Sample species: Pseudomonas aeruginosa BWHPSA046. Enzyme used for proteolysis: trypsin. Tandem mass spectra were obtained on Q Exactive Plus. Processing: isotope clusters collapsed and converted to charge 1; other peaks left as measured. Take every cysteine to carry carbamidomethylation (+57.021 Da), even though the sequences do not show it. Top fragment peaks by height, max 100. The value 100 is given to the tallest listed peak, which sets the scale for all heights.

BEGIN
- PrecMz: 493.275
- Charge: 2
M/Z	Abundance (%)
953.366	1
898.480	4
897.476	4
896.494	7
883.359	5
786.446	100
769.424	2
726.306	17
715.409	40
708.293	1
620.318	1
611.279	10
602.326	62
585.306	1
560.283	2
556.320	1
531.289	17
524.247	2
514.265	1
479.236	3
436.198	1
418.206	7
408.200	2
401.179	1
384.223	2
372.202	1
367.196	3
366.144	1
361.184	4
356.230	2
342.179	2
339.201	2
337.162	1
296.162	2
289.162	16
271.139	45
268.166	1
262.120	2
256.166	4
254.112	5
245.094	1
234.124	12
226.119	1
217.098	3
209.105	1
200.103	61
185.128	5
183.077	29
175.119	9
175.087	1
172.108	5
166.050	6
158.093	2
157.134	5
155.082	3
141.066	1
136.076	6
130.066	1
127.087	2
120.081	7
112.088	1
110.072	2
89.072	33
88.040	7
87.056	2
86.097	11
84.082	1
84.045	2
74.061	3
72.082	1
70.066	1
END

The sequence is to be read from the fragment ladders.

Precursor neutral mass is 984.535 Da (m/z 493.275, charge state 2+).

y series, C-terminal residue first, counted from water plus a proton (19.018):
y1 175.119: +156.101 = R
y2 289.162: +114.043 = N
y3 418.206: +129.044 = E
y4 531.289: +113.083 = L/I
y5 602.326: +71.037 = A
y6 715.409: +113.083 = L/I
y7 786.446: +71.037 = A
Final y -> MH+: 199.10 = perhaps A + Q (order unknown)

b series, N-terminal residue first, counted from a proton (1.007):
b2 200.103: +199.096 = perhaps A + Q (order unknown)
b3 271.139: +71.036 = A
b4 384.223: +113.084 = L/I

Sequence with mass gaps: <199.096>ALALENR. Each L may be isoleucine.

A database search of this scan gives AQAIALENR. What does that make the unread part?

The gap of 199.096 is AQ, calculated 199.096.
Whole peptide: calculated 984.535 Da, measured 984.535.

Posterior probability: 99%
Identified fragments:
786.446  y7
602.326  y5
200.103  b2
271.139  b3
715.409  y6
183.077  b2-NH3
531.289  y4
289.162  y2
86.097  imm. L/I
175.119  y1
418.206  y3
896.494  y8-H2O
157.134  internal AI-CO
172.108  a2
254.112  b3-NH3
185.128  internal AI
898.480  y8-NH3+i
256.166  internal AIA
897.476  y8-NH3
367.196  b4-NH3
87.056  imm. N
356.230  a4
384.223  b4
769.424  y7-NH3
84.045  imm. E-H2O
158.093  y1-NH3
514.265  y4-NH3
401.179  y3-NH3
112.088  imm. R-NH3